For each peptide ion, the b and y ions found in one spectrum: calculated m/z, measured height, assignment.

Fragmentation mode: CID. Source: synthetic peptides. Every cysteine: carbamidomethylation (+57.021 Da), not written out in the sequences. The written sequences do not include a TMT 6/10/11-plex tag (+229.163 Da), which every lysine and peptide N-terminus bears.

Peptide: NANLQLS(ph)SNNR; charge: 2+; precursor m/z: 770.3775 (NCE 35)
289.1619 | 8.0 "y2"
329.1212 | 7.0 "y5^2"
344.2131 | 21.0 "b1"
403.2048 | 16.0 "y3"
415.2502 | 33.0 "b2"
449.6926 | 3.0 "y7^2"
490.2368 | 100.0 "y4"
506.2346 | 16.0 "y8^2"
529.2932 | 38.0 "b3"
563.2560 | 11.0 "y9^2"
598.7746 | 16.0 "y10^2"
642.3773 | 56.0 "b4"
657.2352 | 45.0 "y5"
883.5199 | 33.0 "b6"
898.3778 | 2.0 "y7"
1011.4619 | 23.0 "y8"
1050.5182 | 3.0 "b7"
1125.5049 | 11.0 "y9"
1137.5503 | 6.0 "b8"
1196.5420 | 11.0 "y10"
1251.5931 | 7.0 "b9"
1365.6361 | 39.0 "b10"

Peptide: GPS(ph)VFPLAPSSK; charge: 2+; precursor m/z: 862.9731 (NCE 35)
287.1917 | 4.0 "b1"
376.2757 | 20.0 "y1"
384.2444 | 2.0 "b2"
463.3078 | 4.0 "y2"
464.7869 | 2.0 "y7^2"
550.3398 | 2.0 "y3"
551.2428 | 5.0 "b3"
587.8553 | 2.0 "y9^2"
647.3926 | 71.0 "y4"
650.3112 | 4.0 "b4"
671.3545 | 6.0 "y10^2"
718.4297 | 26.0 "y5"
797.3796 | 51.0 "b5"
831.5137 | 24.0 "y6"
894.4324 | 1.0 "b6"
928.5665 | 100.0 "y7"
1007.5165 | 15.0 "b7"
1075.6349 | 44.0 "y8"
1078.5536 | 26.0 "b8"
1174.7034 | 34.0 "y9"
1175.6063 | 13.0 "b9"
1341.7017 | 3.0 "y10"
1349.6704 | 2.0 "b11"
1438.7544 | 2.0 "y11"

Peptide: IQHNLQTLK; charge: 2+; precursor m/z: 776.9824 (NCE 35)
343.2543 | 64.0 "b1"
359.7367 | 5.0 "y4^2"
361.7110 | 7.0 "b4^2"
376.2757 | 100.0 "y1"
418.2530 | 3.0 "b5^2"
471.3128 | 81.0 "b2"
473.3002 | 8.0 "y6^2"
482.2823 | 2.0 "b6^2"
489.3598 | 44.0 "y2"
532.8062 | 5.0 "b7^2"
541.8296 | 7.0 "y7^2"
589.3481 | 7.0 "b8^2"
590.4075 | 77.0 "y3"
605.8589 | 13.0 "y8^2"
608.3718 | 54.0 "b3"
718.4661 | 72.0 "y4"
722.4147 | 64.0 "b4"
831.5501 | 57.0 "y5"
835.4988 | 49.0 "b5"
945.5930 | 93.0 "y6"
963.5573 | 50.0 "b6"
1064.6050 | 25.0 "b7"
1082.6520 | 93.0 "y7"
1177.6891 | 53.0 "b8"
1210.7106 | 67.0 "y8"

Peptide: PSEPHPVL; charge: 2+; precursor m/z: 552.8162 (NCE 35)
231.1703 | 2.0 "y2"
327.2230 | 1.0 "b1"
328.2231 | 39.0 "y3"
389.2083 | 31.0 "b5^2"
414.2550 | 3.0 "b2"
437.7346 | 14.0 "b6^2"
465.2820 | 2.0 "y4"
487.2689 | 86.0 "b7^2"
543.2976 | 81.0 "b3"
562.3348 | 23.0 "y5"
640.3503 | 4.0 "b4"
777.4092 | 100.0 "b5"
778.4094 | 34.0 "y7"
874.4620 | 1.0 "b6"